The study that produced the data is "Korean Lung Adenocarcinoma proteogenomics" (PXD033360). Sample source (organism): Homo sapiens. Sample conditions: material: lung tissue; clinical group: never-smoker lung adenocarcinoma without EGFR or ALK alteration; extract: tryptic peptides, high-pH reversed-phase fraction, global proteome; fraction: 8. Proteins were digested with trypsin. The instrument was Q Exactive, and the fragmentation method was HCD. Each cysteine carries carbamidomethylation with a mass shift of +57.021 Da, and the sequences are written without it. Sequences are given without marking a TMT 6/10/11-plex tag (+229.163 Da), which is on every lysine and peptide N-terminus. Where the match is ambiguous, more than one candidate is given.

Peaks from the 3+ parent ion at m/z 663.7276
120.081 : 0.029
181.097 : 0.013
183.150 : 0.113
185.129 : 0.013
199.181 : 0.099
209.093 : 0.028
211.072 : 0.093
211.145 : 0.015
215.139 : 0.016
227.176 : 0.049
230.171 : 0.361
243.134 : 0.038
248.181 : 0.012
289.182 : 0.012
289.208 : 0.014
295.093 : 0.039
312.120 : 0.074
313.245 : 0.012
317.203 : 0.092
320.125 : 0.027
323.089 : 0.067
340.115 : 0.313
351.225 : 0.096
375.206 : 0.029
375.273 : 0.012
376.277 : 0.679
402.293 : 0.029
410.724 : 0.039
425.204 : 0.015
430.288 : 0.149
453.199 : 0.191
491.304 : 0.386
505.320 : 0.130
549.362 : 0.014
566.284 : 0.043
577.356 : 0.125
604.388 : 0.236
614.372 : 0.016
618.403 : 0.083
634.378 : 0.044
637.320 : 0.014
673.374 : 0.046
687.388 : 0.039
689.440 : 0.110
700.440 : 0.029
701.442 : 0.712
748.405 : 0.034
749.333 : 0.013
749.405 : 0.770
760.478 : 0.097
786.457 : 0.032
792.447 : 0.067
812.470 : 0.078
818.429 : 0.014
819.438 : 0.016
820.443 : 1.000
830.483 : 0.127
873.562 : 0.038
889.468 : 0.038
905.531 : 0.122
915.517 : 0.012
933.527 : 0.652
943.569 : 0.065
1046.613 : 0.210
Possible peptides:
1) SIFGDALLIEPLDK, 0.99
Elemental formula: C87[13C]8H155N17[15N]2O26
Calculated mass: 1988.1600 Da
Matched intensity: 79%
Cleavages seen: 13 of 13
Protein match: 1-phosphatidylinositol 4,5-bisphosphate phosphodiesterase beta-3 (PLCB3, Q01970)
Residues: 431-444
Protein's organism: Homo sapiens
Neutral mass: 1988.161 Da
Residues whose order the peaks leave open: none
Fragment matches: [(820.443, "b6"), (749.405, "b5"), (701.442, "y4"), (376.277, "y1"), (933.527, "b7"), (491.304, "y2"), (230.171, "cleaved tag"), (604.388, "y3"), (1046.613, "b8"), (430.288, "b2"), (830.483, "y5"), (577.356, "b3"), (905.531, "a7"), (183.150, "internal PL-CO"), (199.181, "internal LL-CO"), (351.225, "y4^2+"), (317.203, "b1"), (812.470, "y5-H2O"), (792.447, "a6"), (943.569, "y6"), (227.176, "internal LL"), (634.378, "b4"), (243.134, "internal IE"), (402.293, "a2"), (120.081, "immonium F"), (320.125, "internal FGD"), (215.139, "internal IE-CO"), (211.145, "internal PL"), (549.362, "a3"), (289.208, "a1"), (185.129, "internal AL"), (915.517, "b7-H2O")]